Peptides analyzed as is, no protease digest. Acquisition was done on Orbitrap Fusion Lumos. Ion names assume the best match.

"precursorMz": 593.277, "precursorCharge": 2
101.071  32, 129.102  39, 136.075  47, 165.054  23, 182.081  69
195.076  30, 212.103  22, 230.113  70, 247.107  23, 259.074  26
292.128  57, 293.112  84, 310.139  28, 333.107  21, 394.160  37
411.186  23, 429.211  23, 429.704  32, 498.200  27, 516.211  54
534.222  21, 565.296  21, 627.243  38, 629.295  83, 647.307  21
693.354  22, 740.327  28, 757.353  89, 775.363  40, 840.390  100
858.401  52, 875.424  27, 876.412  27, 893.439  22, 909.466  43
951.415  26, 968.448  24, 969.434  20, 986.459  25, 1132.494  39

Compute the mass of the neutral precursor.
Computed: 1184.539 Da. Method: (m/z − 1.00728) × 2.

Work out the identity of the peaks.
101.07 [imm(Q)], 136.08 [imm(Y)], 182.08 [y1], 212.10 [QT-H2O internal], 230.11 [QT internal], 259.07 [b2-H2O], 292.13 [y2-H2O], 293.11 [y2-NH3], 310.14 [y2], 394.16 [y3-NH3], 411.19 [y3], 429.70 [b7-H2O(2+)], 516.21 [b4-H2O], 534.22 [b4], 629.30 [b5-H2O], 647.31 [b5], 757.35 [b6-H2O], 775.36 [b6], 858.40 [b7-H2O], 876.41 [b7], 909.47 [y7], 986.46 [b8-H2O]

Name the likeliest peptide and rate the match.
EM(+15.99)KELQTQY
Assignment confidence: 0.99

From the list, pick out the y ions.
y1, y2, y3 and y7.

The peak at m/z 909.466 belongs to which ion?
The annotation at m/z 909.466 is y7, which stands for the last 7 residues (KELQTQY), charge 1+.